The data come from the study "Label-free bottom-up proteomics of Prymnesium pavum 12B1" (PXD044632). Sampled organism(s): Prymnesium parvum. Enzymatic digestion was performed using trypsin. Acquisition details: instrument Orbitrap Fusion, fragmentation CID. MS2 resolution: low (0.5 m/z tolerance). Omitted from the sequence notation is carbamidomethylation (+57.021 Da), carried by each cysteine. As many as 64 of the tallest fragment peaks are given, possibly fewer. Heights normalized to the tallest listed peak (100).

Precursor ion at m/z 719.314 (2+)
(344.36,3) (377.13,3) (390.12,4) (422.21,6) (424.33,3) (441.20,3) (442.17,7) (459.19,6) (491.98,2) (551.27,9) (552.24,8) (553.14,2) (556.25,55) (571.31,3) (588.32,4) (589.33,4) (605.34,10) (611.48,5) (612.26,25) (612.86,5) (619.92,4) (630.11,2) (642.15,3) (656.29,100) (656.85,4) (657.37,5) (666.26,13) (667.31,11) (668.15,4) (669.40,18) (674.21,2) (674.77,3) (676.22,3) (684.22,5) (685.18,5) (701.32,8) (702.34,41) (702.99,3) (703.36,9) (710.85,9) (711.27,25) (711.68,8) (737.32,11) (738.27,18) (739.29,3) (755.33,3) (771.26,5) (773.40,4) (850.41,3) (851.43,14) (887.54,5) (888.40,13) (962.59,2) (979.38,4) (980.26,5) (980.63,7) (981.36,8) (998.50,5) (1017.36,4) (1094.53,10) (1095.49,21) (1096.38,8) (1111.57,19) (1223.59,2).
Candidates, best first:
1. TNKDELADECSR - probable
Mods: only the fixed ones
Monoisotopic mass: 1436.6202 Da
Cleavages seen: 8 of 11
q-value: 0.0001
Species: Prymnesium parvum
Measured neutral mass: 1436.613 Da
Order not fixed by the main ion series: T1-N2, C10-R12
Assignments:
344.36 → b3
422.21 → y3
441.20 → b4-H2O
442.17 → b4-NH3
459.19 → b4
551.27 → y4
571.31 → b5-NH3
588.32 → b5
612.26 → y10 2+
666.26 → y5
701.32 → b6
737.32 → y6
755.33 → b7-NH3
850.41 → y7
887.54 → b8
979.38 → y8
998.50 → b9-H2O
1094.53 → y9